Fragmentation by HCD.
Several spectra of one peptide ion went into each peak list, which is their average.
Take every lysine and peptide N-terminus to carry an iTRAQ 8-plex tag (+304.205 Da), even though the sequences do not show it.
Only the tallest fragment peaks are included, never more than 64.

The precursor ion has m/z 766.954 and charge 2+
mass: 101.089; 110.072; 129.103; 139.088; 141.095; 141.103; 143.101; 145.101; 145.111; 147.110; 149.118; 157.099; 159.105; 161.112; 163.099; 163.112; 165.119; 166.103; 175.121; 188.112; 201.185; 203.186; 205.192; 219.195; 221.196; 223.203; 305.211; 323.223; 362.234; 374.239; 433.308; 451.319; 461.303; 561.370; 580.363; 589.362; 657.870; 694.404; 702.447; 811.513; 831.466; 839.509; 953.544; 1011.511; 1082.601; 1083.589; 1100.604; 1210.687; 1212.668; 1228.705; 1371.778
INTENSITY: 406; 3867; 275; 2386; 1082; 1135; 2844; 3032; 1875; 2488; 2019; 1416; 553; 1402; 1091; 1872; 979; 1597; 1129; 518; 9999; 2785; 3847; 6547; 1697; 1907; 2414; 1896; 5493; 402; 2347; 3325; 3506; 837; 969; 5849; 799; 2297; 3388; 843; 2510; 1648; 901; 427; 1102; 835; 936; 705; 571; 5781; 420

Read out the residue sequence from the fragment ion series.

With m/z 766.954 and charge 2+, the precursor has a neutral mass of 1531.893 Da.

Beginning at water plus a proton (19.018), read the y ions from the C-terminus:
y1 451.319: +432.301 = K(+304.21)
y2 580.363: +129.044 = E
y3 694.404: +114.041 = N
y4 831.466: +137.062 = H
Subtracting the last y ion from MH+: 701.43 = a gap, left open

Starting from a proton (1.007), the b series reads from the N-terminus:
b1 362.234: +361.227 = G with the terminal +304.21
b2 461.303: +99.069 = V
b3 589.362: +128.059 = Q
b4 702.447: +113.085 = L/I
b5 839.509: +137.062 = H
b6 953.544: +114.035 = N
b7 1082.601: +129.057 = E
MH+ - H2O - last b ion: 432.29 = K(+304.21)

Result: GVQLHNEK, 1531.893 Da (calculated). Telling L from I takes more than these masses.

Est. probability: 0.99
Labelled peaks: b3 (589.362); b1 (362.234); imm. H (110.072); b2 (461.303); b4 (702.447); y1 (451.319); y4 (831.466); whole tag (305.211); a2 (433.308); y3 (694.404); b5 (839.509); b7 (1082.601); y2 (580.363); b6 (953.544); a5 (811.513); a3 (561.370); b7 isotope (1083.589)